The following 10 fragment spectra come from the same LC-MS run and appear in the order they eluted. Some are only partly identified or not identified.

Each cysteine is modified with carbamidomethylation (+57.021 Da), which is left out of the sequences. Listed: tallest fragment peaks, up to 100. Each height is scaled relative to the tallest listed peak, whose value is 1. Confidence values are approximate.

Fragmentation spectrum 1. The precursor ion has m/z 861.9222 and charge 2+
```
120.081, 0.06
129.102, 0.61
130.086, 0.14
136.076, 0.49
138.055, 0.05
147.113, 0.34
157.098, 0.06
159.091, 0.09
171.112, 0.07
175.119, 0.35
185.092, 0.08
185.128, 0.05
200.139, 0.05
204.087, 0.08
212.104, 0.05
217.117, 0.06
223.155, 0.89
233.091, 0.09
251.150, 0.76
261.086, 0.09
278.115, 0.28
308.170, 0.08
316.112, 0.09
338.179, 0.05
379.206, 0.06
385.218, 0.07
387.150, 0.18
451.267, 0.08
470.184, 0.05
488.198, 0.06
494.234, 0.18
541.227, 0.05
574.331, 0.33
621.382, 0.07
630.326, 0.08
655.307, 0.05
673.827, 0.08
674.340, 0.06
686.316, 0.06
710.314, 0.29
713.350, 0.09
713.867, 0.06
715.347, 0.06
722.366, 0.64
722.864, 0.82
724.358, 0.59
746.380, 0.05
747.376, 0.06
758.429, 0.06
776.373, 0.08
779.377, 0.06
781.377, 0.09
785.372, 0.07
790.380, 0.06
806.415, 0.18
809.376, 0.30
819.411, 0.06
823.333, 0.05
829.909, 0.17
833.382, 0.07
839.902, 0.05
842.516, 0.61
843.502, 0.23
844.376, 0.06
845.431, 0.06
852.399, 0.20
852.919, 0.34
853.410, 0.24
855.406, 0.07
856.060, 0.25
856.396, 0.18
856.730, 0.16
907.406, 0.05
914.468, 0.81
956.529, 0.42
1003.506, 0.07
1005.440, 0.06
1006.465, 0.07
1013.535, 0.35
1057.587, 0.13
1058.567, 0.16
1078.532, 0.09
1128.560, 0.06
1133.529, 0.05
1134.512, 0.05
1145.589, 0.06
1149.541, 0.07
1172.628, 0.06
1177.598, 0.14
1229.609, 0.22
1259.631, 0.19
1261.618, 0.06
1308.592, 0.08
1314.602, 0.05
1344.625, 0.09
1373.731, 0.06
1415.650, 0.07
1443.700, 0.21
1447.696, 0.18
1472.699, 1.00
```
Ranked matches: unassigned

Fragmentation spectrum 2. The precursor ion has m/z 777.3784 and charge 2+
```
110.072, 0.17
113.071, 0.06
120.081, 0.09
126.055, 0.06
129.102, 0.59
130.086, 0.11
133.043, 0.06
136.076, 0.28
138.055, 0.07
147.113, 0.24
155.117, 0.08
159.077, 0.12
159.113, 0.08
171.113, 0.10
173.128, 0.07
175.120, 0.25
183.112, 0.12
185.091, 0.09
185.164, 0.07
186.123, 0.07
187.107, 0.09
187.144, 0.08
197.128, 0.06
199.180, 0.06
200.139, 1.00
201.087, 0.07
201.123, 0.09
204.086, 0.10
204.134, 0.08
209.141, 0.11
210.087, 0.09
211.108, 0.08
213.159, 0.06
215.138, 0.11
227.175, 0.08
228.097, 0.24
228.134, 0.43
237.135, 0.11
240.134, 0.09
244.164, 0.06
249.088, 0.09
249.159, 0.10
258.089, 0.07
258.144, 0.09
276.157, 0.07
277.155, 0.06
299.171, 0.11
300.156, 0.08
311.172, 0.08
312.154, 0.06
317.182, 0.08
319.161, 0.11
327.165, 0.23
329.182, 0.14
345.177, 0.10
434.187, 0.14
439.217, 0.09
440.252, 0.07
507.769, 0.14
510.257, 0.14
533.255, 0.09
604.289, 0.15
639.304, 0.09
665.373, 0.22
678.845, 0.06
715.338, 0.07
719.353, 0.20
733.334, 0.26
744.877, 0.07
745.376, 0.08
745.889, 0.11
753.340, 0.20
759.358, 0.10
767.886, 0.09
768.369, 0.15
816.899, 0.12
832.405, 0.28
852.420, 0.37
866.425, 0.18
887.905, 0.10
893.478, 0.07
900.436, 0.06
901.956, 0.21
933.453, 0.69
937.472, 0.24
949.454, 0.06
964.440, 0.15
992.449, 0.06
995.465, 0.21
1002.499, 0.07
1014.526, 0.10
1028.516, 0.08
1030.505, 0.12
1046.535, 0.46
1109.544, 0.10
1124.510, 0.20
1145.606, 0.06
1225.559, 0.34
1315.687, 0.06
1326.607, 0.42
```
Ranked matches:
1) NLTTEEINEAYEK 0.90
Explained intensity: 35%
Annotation:
200.14	a2
129.10	y1-H2O
228.13	b2
1326.61	y11
1225.56	y10
136.08	imm Y
147.11	y1
995.47	y8
1124.51	y9
753.34	y6
866.43	y7
768.37	precursor-H2O^2+
510.26	y4
329.18	b3
130.09	y1-NH3
439.22	y3
258.14	y2-H2O
639.30	y5
311.17	b3-H2O
211.11	b2-NH3
276.16	y2
312.15	b3-NH3

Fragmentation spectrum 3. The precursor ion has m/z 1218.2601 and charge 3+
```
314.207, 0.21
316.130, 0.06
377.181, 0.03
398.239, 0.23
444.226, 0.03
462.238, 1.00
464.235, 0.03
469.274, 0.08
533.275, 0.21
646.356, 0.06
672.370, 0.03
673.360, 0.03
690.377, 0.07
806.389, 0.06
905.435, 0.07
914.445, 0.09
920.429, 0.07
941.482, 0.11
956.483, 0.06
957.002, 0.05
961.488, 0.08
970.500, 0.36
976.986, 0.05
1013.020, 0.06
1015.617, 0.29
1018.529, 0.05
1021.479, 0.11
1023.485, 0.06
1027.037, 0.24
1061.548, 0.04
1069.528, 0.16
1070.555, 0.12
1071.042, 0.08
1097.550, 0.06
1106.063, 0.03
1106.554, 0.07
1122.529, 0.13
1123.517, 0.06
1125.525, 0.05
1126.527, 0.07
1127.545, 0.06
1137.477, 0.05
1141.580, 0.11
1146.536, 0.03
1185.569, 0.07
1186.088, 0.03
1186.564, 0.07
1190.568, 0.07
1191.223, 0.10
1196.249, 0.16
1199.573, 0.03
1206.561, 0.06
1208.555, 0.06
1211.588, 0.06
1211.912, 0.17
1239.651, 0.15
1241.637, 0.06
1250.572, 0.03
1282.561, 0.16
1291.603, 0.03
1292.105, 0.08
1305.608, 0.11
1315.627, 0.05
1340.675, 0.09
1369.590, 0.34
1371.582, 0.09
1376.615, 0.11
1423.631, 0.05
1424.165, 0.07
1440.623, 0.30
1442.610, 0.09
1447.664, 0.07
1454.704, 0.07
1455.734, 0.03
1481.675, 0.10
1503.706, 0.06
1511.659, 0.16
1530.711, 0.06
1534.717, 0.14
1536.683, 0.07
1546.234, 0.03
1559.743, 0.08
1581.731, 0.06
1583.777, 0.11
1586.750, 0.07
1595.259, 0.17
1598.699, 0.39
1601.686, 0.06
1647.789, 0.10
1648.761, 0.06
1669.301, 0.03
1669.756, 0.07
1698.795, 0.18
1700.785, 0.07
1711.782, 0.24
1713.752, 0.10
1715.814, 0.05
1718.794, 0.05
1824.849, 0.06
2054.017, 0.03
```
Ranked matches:
1) TIVYNVNHQGLTNEDKIISAASCTTNCLAPM[Oxidation]AK with an M+2 precursor 0.95
2) TIVYNVNHQGLTNEDKIISAASCTTNCLAP[Oxidation]MAK with an M+2 precursor 0.05
Explained intensity: 70%
Annotation for the first candidate:
462.24	y4
1598.70	y15
970.50	b17^2+
1369.59	y12
1440.62	y13
1027.04	b18^2+
1711.78	y16
398.24	y4-CH4SO
533.28	y5
314.21	b3
1698.80	b15
1595.26	b29^2+
1211.91	precursor-NH3^3+
1511.66	y14
1069.53	b9
1282.56	y11
1196.25	precursor-CH4SO^3+
1239.65	b11
1122.53	y10
1070.56	b19^2+
1021.48	y9
1141.58	b21^2+
1583.78	b14
941.48	b8
1647.79	y16-CH4SO
1340.68	b12
1292.11	y24^2+ isotope
961.49	b17-H2O^2+
1559.74	b28^2+
469.27	y5-CH4SO
690.38	b6
1424.17	y26^2+
1586.75	b29-NH3^2+
920.43	y8
905.44	b16-NH3^2+
1447.66	y14-CH4SO
646.36	y6
1824.85	y17
1206.56	y22^2+
1211.59	precursor-H2O^3+
1530.71	y28^2+
1097.55	b20-NH3^2+
316.13	APM[Oxidation] internal
806.39	y7
1018.53	b18-NH3^2+
1315.63	b24^2+
1718.79	y31^2+
976.99	y18^2+
1061.55	b19-H2O^2+
672.37	b6-H2O
673.36	b6-NH3
1669.30	y30^2+
1106.06	b20^2+
377.18	VYN internal
1291.60	y24^2+
444.23	y4-H2O

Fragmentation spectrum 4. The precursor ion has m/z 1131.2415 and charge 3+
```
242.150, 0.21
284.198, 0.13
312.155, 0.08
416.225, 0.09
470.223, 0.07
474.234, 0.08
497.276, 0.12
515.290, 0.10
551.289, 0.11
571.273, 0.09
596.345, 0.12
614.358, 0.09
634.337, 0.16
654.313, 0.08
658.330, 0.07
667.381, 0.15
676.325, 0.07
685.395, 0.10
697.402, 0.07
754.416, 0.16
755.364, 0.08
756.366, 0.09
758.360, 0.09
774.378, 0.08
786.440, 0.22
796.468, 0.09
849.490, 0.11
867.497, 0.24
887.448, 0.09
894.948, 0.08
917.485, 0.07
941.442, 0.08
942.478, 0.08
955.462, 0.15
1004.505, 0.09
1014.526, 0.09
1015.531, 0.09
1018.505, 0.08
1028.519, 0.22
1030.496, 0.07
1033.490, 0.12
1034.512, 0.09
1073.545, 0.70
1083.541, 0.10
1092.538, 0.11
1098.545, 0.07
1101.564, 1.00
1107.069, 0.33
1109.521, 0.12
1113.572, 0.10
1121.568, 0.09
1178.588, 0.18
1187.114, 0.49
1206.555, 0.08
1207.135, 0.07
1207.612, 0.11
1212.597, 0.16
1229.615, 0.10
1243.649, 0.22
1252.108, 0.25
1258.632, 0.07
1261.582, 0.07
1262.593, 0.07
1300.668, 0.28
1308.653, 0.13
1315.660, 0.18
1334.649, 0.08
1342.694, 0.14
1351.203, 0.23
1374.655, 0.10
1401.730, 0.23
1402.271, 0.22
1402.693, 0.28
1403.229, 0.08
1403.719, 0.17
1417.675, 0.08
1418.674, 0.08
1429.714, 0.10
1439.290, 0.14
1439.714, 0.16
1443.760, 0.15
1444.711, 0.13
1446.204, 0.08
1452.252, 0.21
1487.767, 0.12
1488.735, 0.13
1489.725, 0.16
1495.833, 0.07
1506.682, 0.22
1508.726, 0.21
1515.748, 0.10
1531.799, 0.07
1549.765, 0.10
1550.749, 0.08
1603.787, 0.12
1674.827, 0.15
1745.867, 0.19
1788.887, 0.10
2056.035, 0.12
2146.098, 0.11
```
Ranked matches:
1) ELSSATTTNINLPFITATAEGPKHFDMNLTR with an M+1 precursor 0.99
Explained intensity: 33%
Annotation:
1073.55	y19^2+
1187.11	y21^2+
1300.67	y23^2+
1401.73	y25^2+
1351.20	y24^2+
1243.65	y22^2+
1452.25	y26^2+
1178.59	y21-NH3^2+
1315.66	y11
634.34	y5
1443.76	y26-NH3^2+
1342.69	b13
1444.71	y12
1487.77	y27^2+
1033.49	y8
2146.10	y19
1515.75	y13
1549.77	b29-NH3^2+
1788.89	y16
1121.57	y20-NH3^2+
758.36	y13^2+
571.27	b6-H2O
312.16	b3-H2O
942.48	y17-H2O^2+
1018.51	b10
894.95	y16^2+
658.33	y11^2+
470.22	b5-H2O
1258.63	y10

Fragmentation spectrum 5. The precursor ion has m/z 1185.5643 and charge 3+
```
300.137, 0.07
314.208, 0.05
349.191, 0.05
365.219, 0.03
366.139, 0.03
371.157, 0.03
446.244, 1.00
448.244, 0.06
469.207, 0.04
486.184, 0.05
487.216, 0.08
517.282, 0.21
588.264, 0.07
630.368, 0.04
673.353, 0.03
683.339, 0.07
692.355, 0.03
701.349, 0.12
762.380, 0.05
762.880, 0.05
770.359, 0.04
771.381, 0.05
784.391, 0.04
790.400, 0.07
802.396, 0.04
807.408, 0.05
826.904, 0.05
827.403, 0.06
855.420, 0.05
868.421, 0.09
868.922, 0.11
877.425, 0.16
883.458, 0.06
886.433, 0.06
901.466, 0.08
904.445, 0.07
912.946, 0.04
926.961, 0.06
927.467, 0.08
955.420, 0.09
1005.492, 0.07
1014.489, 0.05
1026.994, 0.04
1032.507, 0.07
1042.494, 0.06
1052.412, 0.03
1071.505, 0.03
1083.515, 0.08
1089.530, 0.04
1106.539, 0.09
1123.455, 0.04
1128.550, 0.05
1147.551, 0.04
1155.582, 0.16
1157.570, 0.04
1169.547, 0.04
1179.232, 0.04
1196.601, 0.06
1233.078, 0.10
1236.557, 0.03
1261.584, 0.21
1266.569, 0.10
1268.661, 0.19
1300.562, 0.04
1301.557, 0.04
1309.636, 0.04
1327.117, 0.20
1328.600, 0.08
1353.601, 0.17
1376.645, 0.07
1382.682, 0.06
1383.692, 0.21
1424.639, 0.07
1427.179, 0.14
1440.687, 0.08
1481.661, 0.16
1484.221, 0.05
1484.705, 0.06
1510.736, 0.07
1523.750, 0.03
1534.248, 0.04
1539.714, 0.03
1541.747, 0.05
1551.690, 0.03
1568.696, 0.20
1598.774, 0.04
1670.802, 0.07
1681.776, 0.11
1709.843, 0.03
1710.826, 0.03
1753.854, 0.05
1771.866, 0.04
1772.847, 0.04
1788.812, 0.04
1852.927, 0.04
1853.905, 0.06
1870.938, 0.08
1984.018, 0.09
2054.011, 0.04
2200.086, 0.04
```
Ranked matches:
1) TIVFNTNHDILDGTETVISGASCTTNCLAPMAK with an M+3 precursor 0.99
Explained intensity: 56%
Annotation:
446.24	y4
1383.69	b12
517.28	y5
1568.70	y15
1268.66	b11
1353.60	y12
1481.66	y14
877.43	b16-H2O^2+
1155.58	b10
1681.78	y16
1266.57	y11
1984.02	b18
1106.54	y10
1870.94	b17
927.47	b8
1424.64	y13
300.14	APM internal
1670.80	b15
904.45	y8
1005.49	y9
790.40	b7
683.34	b12-H2O^2+
886.43	b16^2+
1042.49	b9
926.96	b17-H2O^2+
1853.91	b17-NH3
827.40	b15-NH3^2+
1541.75	b14
762.88	b14-NH3^2+
771.38	b14^2+
762.38	b14-H2O^2+
314.21	b3
349.19	y3
826.90	b15-H2O^2+
1753.85	b16-H2O
1852.93	b17-H2O
630.37	y6
1771.87	b16
2054.01	b19-NH3
692.36	b12^2+
1523.75	b14-H2O
1551.69	y15-NH3

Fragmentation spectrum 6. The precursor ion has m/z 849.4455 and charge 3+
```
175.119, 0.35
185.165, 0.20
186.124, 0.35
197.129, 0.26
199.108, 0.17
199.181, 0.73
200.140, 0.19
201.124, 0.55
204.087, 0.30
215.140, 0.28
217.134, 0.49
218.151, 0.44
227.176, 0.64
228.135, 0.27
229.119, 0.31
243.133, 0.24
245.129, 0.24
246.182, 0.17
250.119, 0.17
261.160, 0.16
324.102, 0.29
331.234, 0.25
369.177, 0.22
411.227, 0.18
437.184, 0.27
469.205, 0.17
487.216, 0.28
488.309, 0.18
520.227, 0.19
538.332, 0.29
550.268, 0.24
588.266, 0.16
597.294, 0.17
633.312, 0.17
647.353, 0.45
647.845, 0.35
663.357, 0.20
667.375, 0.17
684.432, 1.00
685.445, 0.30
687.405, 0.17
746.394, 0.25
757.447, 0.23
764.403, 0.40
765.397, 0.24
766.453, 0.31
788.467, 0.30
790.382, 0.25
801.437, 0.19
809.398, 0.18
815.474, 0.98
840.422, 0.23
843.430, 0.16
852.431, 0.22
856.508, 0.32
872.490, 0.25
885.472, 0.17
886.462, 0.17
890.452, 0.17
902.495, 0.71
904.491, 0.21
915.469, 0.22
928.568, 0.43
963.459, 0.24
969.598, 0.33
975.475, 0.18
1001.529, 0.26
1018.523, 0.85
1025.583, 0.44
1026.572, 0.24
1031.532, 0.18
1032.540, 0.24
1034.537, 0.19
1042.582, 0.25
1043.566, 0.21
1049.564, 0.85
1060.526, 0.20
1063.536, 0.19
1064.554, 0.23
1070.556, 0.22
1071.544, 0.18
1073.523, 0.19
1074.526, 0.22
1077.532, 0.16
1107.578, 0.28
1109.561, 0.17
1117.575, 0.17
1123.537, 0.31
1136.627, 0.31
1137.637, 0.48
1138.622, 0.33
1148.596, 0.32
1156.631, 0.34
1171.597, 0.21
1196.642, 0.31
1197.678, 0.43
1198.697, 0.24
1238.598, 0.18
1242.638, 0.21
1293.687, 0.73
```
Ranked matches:
1) AGKPAIEVFEEAM[Oxidation]NNIMPVLEVK with an M+1 precursor 0.98
Explained intensity: 21%
Annotation:
684.43	y6
815.47	y7
1025.58	y9-NH3
928.57	y8
1156.63	y10
1138.62	y10-H2O
766.45	b8
538.33	b6
1042.58	y9
1171.60	b11
1242.64	b12
488.31	y4
809.40	b15^2+
411.23	PAIE internal
667.38	b7
246.18	y2
890.45	y15^2+
843.43	precursor-NH3^3+
1077.53	b20-NH3^2+
261.16	b6-NH3^2+

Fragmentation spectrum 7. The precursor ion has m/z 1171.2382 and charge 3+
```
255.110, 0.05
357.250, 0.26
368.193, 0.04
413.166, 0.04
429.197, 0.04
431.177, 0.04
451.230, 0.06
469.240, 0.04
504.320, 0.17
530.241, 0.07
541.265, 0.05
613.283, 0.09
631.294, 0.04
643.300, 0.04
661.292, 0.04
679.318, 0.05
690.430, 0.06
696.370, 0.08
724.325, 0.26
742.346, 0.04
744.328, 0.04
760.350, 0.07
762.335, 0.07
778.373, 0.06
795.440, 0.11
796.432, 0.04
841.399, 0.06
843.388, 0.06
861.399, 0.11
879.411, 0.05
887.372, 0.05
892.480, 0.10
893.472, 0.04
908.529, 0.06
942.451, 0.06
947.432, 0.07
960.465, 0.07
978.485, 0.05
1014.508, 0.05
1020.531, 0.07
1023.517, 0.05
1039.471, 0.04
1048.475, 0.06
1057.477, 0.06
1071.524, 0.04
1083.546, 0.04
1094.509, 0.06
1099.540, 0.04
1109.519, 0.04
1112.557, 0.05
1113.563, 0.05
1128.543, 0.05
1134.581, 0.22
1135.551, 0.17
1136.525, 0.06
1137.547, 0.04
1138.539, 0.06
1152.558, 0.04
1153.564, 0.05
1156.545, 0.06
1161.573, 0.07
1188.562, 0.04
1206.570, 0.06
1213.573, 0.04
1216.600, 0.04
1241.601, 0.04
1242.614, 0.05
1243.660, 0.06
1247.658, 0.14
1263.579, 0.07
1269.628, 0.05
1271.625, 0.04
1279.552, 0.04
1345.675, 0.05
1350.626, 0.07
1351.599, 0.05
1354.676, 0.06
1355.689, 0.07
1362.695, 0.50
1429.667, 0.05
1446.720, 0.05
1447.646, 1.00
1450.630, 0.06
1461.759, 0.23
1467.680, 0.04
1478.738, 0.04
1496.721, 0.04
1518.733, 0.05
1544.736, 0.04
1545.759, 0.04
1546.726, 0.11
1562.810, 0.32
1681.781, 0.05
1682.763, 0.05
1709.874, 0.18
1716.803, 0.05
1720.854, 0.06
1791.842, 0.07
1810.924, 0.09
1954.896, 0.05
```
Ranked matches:
1) GNPTVQVVLDTEDGAQGLGLVPSGASTGEAEAWER with an M+1 precursor 0.90
Explained intensity: 26%
Annotation:
1447.65	y14
724.33	y14^2+
795.44	b8
1546.73	y15
696.37	b7
1263.58	y12
947.43	y8
451.23	b5-H2O
1048.48	y9
908.53	b9
1716.80	y17
1681.78	b17
1478.74	b15-H2O
469.24	b5
1496.72	b15
744.33	y6-NH3

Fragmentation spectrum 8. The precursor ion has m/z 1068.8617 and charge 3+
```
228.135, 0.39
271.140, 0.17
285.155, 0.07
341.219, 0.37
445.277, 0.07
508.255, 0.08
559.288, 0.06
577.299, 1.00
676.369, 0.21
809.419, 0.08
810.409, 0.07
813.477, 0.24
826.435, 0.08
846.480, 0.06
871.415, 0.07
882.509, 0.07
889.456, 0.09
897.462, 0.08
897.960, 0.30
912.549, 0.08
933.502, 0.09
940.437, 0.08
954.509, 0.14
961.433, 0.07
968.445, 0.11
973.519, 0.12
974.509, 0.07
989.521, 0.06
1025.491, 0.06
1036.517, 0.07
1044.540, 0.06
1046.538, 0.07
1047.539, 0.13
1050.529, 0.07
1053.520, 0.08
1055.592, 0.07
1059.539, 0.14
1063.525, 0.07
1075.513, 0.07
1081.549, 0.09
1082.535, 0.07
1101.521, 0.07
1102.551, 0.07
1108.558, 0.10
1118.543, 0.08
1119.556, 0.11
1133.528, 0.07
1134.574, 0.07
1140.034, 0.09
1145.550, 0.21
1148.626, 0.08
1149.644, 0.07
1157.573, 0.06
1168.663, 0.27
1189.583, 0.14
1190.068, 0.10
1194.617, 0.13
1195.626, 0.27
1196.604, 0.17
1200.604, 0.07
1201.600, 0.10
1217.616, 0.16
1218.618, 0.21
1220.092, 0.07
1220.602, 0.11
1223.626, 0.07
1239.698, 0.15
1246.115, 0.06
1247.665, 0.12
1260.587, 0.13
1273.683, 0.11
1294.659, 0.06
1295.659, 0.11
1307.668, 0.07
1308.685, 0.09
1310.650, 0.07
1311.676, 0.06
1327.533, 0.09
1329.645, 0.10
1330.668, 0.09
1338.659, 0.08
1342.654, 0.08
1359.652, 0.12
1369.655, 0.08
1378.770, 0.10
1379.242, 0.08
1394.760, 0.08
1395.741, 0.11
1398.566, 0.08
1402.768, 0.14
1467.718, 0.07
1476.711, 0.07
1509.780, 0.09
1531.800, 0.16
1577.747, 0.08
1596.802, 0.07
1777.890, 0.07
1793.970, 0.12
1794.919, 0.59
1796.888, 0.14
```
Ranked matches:
1) NGVIEEALVETIGCSGMTHSAAM[Oxidation]AAEILQGK with an M+1 precursor 0.75
2) NGVIEEALVETIGCSGM[Oxidation]THSAAMAAEILQGK with an M+1 precursor 0.05
Annotation for the first candidate:
271.14	b3
1189.58	y23^2+
1047.54	y10
968.45	y19^2+
1140.03	y22^2+
1308.69	b13-NH3
826.44	b8
809.42	b8-NH3
1342.65	y13
1036.52	b10-H2O
1075.51	y21^2+
1307.67	b13-H2O
1467.72	b14-H2O
445.28	y4
1157.57	y23-CH4SO^2+
1246.12	y24^2+

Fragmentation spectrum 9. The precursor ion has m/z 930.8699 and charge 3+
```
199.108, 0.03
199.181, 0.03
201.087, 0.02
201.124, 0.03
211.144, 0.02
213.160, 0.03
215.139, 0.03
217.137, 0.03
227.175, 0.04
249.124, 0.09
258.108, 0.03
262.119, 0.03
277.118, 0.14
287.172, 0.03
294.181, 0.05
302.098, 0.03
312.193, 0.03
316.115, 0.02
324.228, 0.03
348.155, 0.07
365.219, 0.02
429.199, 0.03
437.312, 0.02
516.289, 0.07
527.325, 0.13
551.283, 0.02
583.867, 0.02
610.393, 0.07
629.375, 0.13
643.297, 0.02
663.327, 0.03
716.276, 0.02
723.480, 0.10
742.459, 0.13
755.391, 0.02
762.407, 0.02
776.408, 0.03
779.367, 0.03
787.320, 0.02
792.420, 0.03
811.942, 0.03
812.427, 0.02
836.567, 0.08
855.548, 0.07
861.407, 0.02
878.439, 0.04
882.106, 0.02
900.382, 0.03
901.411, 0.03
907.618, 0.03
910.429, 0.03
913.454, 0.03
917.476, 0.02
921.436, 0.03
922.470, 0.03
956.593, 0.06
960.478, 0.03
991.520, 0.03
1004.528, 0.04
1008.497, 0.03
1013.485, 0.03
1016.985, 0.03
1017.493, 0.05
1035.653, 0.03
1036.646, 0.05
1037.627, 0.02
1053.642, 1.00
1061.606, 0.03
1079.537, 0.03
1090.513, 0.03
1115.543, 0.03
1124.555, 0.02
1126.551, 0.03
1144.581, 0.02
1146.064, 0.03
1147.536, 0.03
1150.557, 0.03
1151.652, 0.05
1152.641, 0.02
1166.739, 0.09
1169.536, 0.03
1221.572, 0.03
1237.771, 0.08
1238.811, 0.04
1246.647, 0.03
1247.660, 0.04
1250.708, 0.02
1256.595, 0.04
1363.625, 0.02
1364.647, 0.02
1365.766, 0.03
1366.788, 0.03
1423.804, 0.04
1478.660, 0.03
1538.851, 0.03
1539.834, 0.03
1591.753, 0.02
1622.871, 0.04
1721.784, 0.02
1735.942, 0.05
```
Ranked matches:
1) TGKPLLIIAEDVDGEALPTLILNNIR with an M+2 precursor 0.99
Explained intensity: 59%
Annotation:
1053.64	y9
527.33	y9^2+
742.46	y6
629.38	y5
723.48	b7
1166.74	y10
836.57	b8
1237.77	y11
855.55	y7
516.29	y4
610.39	b6
956.59	y8
1735.94	b17
1036.65	b10
294.18	LPT-H2O internal
1151.65	b11
1622.87	b16
1423.80	y13
227.18	LL internal
1366.79	y12
199.18	LL-CO internal
324.23	PLL internal
258.11	GEA internal
1365.77	b13
199.11	PT internal
811.94	b16^2+
312.19	LPT internal
287.17	b3
1538.85	y14
215.14	TL internal
302.10	DGE internal
776.41	b15^2+
429.20	IAED internal
316.12	AED internal
211.14	PL internal
437.31	PLLI internal
583.87	y10^2+
201.09	AE internal

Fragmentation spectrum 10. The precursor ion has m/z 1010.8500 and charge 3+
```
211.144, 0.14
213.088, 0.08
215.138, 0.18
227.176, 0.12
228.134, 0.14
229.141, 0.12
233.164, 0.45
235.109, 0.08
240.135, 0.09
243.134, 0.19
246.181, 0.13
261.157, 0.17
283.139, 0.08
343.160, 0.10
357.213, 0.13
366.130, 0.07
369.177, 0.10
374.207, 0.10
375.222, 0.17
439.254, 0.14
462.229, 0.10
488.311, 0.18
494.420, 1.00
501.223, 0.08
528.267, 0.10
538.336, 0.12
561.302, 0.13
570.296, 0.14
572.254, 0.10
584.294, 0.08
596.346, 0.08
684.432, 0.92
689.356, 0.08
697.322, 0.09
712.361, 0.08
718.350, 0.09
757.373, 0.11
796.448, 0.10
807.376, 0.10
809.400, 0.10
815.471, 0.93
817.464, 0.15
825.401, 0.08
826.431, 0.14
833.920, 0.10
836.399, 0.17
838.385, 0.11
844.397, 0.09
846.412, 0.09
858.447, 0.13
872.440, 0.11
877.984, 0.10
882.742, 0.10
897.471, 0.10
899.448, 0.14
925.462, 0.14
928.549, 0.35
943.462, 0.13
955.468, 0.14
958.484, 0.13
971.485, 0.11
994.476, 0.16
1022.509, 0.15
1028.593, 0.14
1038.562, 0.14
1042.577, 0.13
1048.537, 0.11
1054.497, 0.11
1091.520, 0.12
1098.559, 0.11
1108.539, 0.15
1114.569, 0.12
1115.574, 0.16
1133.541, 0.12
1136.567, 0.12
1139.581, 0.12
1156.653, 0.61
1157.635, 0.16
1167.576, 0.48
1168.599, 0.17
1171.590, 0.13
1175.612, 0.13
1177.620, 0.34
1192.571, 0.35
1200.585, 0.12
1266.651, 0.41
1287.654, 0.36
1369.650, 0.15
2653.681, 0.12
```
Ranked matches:
1) VEEKAGKP[Oxidation]AIEVFEEAMNNIMPVLEVK 0.30
Annotation:
815.47	y7
684.43	y6
1156.65	y10
928.55	y8
488.31	y4
1168.60	b11
375.22	y3
1108.54	b20^2+
439.25	PVLE internal
1042.58	y9
357.21	y3-H2O
246.18	y2
1136.57	y20-NH3^2+
872.44	b16^2+

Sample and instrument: Protein cleavage by trypsin.